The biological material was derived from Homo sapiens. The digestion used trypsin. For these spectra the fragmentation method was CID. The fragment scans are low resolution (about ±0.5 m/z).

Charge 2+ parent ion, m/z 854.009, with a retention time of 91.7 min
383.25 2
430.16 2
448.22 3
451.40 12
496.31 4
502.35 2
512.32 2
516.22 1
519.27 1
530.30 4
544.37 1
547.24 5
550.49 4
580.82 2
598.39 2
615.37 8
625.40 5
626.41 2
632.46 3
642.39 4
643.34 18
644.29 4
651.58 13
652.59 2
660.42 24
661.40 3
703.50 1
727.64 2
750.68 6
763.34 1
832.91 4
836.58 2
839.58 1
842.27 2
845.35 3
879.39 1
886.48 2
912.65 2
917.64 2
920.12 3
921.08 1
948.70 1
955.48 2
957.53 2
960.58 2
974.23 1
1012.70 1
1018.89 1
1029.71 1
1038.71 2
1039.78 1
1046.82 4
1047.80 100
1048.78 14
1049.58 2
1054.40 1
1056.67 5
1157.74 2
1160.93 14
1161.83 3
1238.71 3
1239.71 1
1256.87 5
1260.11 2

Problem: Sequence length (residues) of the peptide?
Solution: 13 residues long.

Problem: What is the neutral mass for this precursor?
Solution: 1706.003 Da, obtained as 2 × (m/z − 1.00728).

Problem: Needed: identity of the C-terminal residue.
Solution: Lysine (K)

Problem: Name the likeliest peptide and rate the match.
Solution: FGNEVIPVTVTVK(tmtpro)
Confidence in the match: very strong

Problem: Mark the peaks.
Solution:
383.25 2 unassigned
430.16 2 unassigned
448.22 3 b(4)
451.40 12 y(1)
496.31 4 unassigned
502.35 2 unassigned
512.32 2 unassigned
516.22 1 unassigned
519.27 1 unassigned
530.30 4 b(5)-NH3
544.37 1 unassigned
547.24 5 b(5)
550.49 4 y(2)
580.82 2 unassigned
598.39 2 unassigned
615.37 8 unassigned
625.40 5 unassigned
626.41 2 unassigned
632.46 3 a(6)
642.39 4 b(6)-H2O
643.34 18 b(6)-NH3
644.29 4 b(6)-NH3 isotope
651.58 13 y(3)
652.59 2 y(3) isotope
660.42 24 b(6)
661.40 3 b(6) isotope
703.50 1 unassigned
727.64 2 unassigned
750.68 6 y(4)
763.34 1 unassigned
832.91 4 unassigned
836.58 2 unassigned
839.58 1 unassigned
842.27 2 unassigned
845.35 3 unassigned
879.39 1 unassigned
886.48 2 unassigned
912.65 2 unassigned
917.64 2 unassigned
920.12 3 unassigned
921.08 1 unassigned
948.70 1 unassigned
955.48 2 unassigned
957.53 2 b(9)
960.58 2 unassigned
974.23 1 unassigned
1012.70 1 unassigned
1018.89 1 unassigned
1029.71 1 unassigned
1038.71 2 b(10)-H2O
1039.78 1 b(10)-H2O isotope
1046.82 4 unassigned
1047.80 100 y(7)
1048.78 14 y(7) isotope
1049.58 2 unassigned
1054.40 1 unassigned
1056.67 5 b(10)
1157.74 2 b(11)
1160.93 14 y(8)
1161.83 3 y(8) isotope
1238.71 3 b(12)-H2O
1239.71 1 unassigned
1256.87 5 b(12)
1260.11 2 unassigned

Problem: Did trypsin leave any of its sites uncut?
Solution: No site was missed.

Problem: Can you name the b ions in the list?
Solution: b4, b5, b6, b9, b10, b11 and b12.

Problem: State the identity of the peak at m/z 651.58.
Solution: That peak, m/z 651.58, is y(3): the last 3 residues (TVK), charge 1+.